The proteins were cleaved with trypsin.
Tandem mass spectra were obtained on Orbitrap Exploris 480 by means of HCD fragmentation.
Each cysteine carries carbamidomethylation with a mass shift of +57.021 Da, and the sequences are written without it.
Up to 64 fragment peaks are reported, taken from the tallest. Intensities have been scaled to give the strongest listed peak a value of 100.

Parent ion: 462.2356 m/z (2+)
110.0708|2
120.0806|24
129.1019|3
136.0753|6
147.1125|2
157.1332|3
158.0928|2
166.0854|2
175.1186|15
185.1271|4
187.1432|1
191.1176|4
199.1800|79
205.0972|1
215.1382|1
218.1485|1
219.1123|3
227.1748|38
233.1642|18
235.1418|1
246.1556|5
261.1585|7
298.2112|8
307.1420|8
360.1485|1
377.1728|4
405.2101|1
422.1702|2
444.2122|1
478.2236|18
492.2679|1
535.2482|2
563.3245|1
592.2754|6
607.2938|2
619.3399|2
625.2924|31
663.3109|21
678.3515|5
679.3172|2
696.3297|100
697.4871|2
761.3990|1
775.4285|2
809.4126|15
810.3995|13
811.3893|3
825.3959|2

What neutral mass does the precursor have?
First m/z − 1.00728, then × 2: 922.457 Da.

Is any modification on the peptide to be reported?
No.

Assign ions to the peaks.
120.0806 is imm(F) | 663.3109 is y6+ | 233.1642 is a2+ | 307.1420 is y2+ | 261.1585 is b2+ | 592.2754 is y5+ | 129.1019 is y1-H2O+ | 422.1702 is y3+ | 147.1125 is y1+ | 535.2482 is y4+

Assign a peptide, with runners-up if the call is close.
1) LFAGLDCK [99%]

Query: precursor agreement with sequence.
theoretical_mz=462.2364; error=-1.7 ppm.

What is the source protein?
Carbamoyl phosphate synthase small chain (carA, Q1MDS8, Rhizobium johnstonii), residues 238 to 245 (shared; other genes: 1).

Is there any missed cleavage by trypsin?
Missed cleavages: none.